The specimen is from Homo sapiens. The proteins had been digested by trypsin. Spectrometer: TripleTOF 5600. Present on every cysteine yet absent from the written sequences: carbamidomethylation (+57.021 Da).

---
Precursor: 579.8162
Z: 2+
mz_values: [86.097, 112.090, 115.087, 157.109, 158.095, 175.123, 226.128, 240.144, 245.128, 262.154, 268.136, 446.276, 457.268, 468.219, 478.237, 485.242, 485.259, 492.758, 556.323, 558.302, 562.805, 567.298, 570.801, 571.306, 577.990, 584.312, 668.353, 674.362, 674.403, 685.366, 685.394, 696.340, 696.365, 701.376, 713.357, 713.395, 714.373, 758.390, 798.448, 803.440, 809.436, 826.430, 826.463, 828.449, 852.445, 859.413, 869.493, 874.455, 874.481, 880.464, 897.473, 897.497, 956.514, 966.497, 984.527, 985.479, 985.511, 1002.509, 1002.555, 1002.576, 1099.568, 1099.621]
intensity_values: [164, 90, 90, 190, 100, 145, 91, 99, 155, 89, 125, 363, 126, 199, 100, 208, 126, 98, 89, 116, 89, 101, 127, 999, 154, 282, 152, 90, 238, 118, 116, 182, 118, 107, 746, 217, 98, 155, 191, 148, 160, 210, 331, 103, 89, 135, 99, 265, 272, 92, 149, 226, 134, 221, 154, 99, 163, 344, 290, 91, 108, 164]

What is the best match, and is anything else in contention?
RQAEVELASR [very strong]

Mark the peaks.
Imm-L/I = 86.10, y1-H2O = 157.11, y1-NH3 = 158.10, y2-NH3 = 245.13, y2 = 262.15, b2-NH3 = 268.14, y4 = 446.28, b4-NH3 = 468.22, b4 = 485.24, b9 2+ = 492.76, b5-NH3 = 567.30, precursor-H2O 2+ = 570.80, precursor-NH3 2+ = 571.31, b5 = 584.31, b6-NH3 = 696.34, b6 = 713.36, a7 = 798.45, y7 = 803.44, b7 = 826.43, y8 = 874.46, b8-NH3 = 880.46, b8 = 897.47, a9 = 956.51, b9-H2O = 966.50, b9 = 984.53, y9-NH3 = 985.48, y9 = 1002.51

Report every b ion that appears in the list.
b4, b5, b6, b7, b8 and b9.

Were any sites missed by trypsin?
Number missed: 1, directly after R1.

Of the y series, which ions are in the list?
y2, y4, y7, y8 and y9.

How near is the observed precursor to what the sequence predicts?
The error is +2.2 ppm, given a calculated m/z of 579.8149.